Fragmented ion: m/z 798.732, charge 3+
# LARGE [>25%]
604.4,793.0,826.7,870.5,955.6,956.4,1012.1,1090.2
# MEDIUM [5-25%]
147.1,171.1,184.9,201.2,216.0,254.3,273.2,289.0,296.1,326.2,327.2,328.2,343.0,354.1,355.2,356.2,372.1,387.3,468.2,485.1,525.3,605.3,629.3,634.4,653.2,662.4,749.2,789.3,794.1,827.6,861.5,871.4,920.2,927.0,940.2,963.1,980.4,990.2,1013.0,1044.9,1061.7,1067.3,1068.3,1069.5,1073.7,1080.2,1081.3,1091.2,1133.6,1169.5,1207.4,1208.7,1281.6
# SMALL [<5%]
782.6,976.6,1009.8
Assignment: QSGVLGLSGVSSDFRDIEEEAAK (prob. 99%)
Backbone bonds with an ion: 12 of 22
From protein: Acetate kinase (ackA, D6GU68)
Protein's organism: Filifactor alocis
Neutral mass: 2393.174 Da
Stretches of unproven order: G9-V10, S11-D13, F14-E20
Ion assignments:
| m/z | ion |
|---|---|
| 147.1 | y1 |
| 201.2 | y2-NH3 |
| 216.0 | b2 |
| 273.2 | b3 |
| 289.0 | y3 |
| 354.1 | b4-H2O |
| 355.2 | b4-NH3 |
| 372.1 | b4 |
| 468.2 | b5-NH3 |
| 485.1 | b5 |
| 525.3 | b6-NH3 |
| 604.4 | y10++ |
| 749.2 | y13++ |
| 793.0 | precursor-H2O+++ |
| 826.7 | y15++ |
| 861.5 | y16-H2O++ |
| 870.5 | y16++ |
| 927.0 | y17++ |
| 955.6 | y18++ |
| 1012.1 | y19++ |
| 1044.9 | b20-H2O++ or b20-NH3++ |
| 1061.7 | y20++ |
| 1080.2 | b21-H2O++ |
| 1090.2 | y21++ |
| 1133.6 | y22++ |
| 1207.4 | y10 |

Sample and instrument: Organism(s): Filifactor alocis. The proteins were cleaved with trypsin. Run on Orbitrap Fusion, fragmented with HCD. Fragment m/z values are accurate only to about 0.5.